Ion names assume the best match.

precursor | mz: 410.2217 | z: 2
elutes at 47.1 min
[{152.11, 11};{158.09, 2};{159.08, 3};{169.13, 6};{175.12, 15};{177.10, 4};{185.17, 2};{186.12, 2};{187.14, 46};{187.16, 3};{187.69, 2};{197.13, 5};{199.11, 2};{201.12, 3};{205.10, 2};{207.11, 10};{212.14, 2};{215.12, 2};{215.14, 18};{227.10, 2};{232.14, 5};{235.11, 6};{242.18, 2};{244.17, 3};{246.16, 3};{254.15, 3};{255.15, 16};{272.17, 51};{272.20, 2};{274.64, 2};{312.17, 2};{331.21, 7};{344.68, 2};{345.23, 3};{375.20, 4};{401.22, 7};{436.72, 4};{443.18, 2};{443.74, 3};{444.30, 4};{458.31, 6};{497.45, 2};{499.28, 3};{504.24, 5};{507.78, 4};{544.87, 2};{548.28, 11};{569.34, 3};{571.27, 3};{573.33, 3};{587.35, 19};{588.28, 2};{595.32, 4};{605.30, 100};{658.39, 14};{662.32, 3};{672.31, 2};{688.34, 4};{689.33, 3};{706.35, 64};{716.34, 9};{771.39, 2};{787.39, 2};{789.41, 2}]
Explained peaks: 175.12 y1 | 272.17 y2 | 401.22 y3 | 548.28 y4 | 274.64 y4^2 | 605.30 y5 | 706.35 y6 | 215.14 b2 | 158.09 y1-NH3 | 255.15 y2-NH3 | 588.28 y5-NH3 | 688.34 y6-H2O | 344.68 y6-H2O^2 | 197.13 b2-H2O | 254.15 b3-H2O | 187.14 a2 | 244.17 a3 | 159.08 int(TG) | 177.10 int(GF-CO) | 199.11 int(EP-CO) | 205.10 int(GF) | 227.10 int(EP)
Best candidate: LTGFEPR, 99%
Molecular formula: C37H58N10O11 | Calculated monoisotopic mass: 818.4287 Da | Matched intensity: 66% | Cleavages seen: 6 of 6 | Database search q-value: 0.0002 | Protein's organism: Aquifex aeolicus

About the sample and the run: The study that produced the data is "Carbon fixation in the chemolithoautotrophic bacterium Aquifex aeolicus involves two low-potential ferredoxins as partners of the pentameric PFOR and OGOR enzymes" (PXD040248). The biological source of the sample is Aquifex aeolicus. Sample conditions: strain: VF5; material: cells; medium: SME mineral medium with H2/CO2 and thiosulfate; time: late exponential phase; extract: soluble fraction. Protease for the digest: trypsin. Which instrument and fragmentation? Q Exactive and HCD.